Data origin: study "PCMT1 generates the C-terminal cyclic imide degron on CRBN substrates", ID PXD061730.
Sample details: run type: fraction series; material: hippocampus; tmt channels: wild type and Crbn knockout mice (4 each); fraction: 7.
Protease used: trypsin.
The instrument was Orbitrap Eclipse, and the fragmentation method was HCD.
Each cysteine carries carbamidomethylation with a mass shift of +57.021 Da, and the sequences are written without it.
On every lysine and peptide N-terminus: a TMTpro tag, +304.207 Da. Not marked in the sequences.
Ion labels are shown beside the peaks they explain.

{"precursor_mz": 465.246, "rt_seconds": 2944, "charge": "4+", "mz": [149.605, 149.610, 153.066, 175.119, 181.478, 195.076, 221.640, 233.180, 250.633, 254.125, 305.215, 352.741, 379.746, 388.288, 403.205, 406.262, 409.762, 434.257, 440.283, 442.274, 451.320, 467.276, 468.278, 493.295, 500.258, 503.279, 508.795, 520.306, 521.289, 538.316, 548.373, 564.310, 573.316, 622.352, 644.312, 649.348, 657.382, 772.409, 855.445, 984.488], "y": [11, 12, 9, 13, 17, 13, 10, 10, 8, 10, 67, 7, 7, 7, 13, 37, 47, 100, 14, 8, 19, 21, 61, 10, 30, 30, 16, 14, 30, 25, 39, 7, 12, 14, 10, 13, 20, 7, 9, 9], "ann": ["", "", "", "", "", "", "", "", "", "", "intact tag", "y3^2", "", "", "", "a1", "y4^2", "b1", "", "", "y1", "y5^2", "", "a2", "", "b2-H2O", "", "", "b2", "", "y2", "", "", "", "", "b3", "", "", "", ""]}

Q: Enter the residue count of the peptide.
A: It contains 10 residues.

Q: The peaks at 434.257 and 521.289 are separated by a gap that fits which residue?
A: Delta = 87.032; match: serine (S) (residue mass 87.032).

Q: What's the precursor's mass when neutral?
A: 1856.955 Da, from (m/z − 1.00728) × 4.

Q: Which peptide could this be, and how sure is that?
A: ESQEM[Oxidation]DNRPK
Est. probability: 0.99

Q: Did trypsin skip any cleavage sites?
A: Count: 0.

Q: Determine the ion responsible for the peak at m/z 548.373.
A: m/z: 548.373 | Ion: y2 | Description: the last 2 residues (PK), charge 1+

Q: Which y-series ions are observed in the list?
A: y1, y2, y3, y4 and y5.

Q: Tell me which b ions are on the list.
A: b1, b2 and b3.